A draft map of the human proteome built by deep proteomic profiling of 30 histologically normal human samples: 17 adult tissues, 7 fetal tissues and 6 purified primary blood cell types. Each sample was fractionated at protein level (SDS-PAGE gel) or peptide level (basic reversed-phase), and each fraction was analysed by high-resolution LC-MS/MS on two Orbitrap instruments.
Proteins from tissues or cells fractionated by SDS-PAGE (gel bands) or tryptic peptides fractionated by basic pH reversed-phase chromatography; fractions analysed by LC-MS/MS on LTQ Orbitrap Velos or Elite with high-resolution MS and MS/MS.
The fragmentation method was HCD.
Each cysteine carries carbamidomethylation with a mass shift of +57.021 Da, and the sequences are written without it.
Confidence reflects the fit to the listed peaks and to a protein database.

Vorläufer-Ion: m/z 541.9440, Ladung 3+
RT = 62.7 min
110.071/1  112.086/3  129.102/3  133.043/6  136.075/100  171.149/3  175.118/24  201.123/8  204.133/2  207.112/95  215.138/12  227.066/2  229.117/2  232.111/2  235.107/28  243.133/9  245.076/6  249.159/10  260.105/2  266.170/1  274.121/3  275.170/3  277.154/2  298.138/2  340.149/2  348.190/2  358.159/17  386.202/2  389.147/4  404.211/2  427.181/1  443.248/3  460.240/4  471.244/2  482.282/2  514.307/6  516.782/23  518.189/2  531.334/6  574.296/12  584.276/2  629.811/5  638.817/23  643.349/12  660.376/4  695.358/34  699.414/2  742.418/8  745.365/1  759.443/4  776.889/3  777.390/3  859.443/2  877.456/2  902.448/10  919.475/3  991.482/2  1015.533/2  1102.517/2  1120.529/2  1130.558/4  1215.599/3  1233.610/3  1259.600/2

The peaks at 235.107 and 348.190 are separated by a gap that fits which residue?
The difference is 113.083, which corresponds to leucine or isoleucine (L/I), residue mass 113.084.

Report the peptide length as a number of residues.
Length: 13 residues.

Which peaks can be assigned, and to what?
175.12 (y1 +R); 531.33 (y4 +SLR); 266.17 (y4 2+); 660.38 (y5 +E); 759.44 (y6 +V); 919.48 (y7 +C); 460.24 (y7 2+); 516.78 (y8 2+ +L); 574.30 (y9 2+ +D); 638.82 (y10 2+ +E); 695.36 (y11 2+ +L); 776.89 (y12 2+ +Y); 235.11 (b2 +AY); 348.19 (b3 +L); 514.31 (y4-NH3); 643.35 (y5-NH3); 742.42 (y6-NH3); 902.45 (y7-NH3); 1015.53 (y8-NH3); 1130.56 (y9-NH3); 1259.60 (y10-NH3); 629.81 (y10-H2O 2+); 207.11 (a2); 201.12 (int SL); 215.14 (int LE-CO); 227.07 (int ED-H2O); 229.12 (int DL); 232.11 (int CV-CO); 243.13 (int LE); 245.08 (int ED); 249.16 (int YL-CO); 260.11 (int CV); 274.12 (int LC); 277.15 (int YL); 340.15 (int LED-H2O); 358.16 (int LED); 389.15 (int DLC); 471.24 (int LEDL); 518.19 (int EDLC); 112.09 (imm(R-NH3)); 133.04 (imm(C(cam))); 136.08 (imm(Y)); 777.39 (y12 2+ iso1)

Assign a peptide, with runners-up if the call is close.
AYLEDLCVESLRR (99%)